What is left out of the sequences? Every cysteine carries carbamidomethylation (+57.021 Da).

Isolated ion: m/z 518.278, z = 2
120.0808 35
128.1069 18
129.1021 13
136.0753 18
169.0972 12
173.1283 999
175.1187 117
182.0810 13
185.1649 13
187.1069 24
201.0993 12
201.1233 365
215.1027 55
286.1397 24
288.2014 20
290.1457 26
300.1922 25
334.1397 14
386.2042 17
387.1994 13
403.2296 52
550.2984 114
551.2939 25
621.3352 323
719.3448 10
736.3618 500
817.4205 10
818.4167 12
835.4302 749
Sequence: SIVDAFLDR
ID confidence: 99%
Calculated monoisotopic mass: 1034.5397 Da
Matched intensity: 95%
Bond coverage: 7 of 8
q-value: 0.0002
Precursor neutral mass: 1034.541 Da
Fragment annotation: y1 175.1187, y2 290.1457, y3 403.2296, y4 550.2984, y5 621.3352, y6 736.3618, y7 835.4302, b2 201.1233, b3 300.1922, y3-NH3 386.2042, y7-H2O 817.4205, a2 173.1283, internal VD-CO 187.1069, internal VD 215.1027, internal VDA 286.1397, internal DAF 334.1397, immonium F 120.0808

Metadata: Organism of origin: Scophthalmus maximus. Sample details: material: liver lipid droplets; time: 48 hours post-injection; treatment: PBS injection (control). The proteins underwent trypsin digestion. Instrument: Q Exactive HF; fragmentation: HCD.